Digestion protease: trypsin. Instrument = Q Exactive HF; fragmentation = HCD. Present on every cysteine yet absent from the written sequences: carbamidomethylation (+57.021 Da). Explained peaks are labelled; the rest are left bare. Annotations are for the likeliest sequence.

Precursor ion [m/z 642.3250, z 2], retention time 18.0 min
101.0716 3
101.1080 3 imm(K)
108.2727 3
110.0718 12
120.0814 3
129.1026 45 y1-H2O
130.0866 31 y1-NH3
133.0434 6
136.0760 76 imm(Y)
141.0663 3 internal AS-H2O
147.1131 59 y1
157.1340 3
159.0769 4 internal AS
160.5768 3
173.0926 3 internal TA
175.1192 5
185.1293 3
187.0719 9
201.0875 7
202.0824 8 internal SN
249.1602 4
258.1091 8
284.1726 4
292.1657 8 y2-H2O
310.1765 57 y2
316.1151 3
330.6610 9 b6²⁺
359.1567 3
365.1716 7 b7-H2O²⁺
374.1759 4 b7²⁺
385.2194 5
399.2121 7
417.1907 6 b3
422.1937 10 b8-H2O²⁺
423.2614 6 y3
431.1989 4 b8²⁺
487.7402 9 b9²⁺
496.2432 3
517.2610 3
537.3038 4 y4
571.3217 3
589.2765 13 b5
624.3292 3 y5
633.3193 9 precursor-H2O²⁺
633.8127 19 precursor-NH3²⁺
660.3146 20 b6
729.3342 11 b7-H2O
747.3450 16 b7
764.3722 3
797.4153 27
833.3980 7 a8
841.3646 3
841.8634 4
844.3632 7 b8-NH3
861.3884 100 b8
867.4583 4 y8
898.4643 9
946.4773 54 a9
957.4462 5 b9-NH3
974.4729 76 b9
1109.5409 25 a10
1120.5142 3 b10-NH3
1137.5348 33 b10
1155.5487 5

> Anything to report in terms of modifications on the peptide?
None.

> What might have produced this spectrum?
* RMETAASNLYK | confident

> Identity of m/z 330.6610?
The ion b6²⁺ accounts for m/z 330.6610: the first 6 residues (RMETAA), charge 2+.

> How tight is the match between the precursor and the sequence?
The expected m/z is 642.3243, making the error +1.1 ppm.

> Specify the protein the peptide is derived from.
Pyruvate dehydrogenase E1 component subunit alpha (LOC116294308, A0A6P8HRK4, Actinia tenebrosa), residues 76 to 86.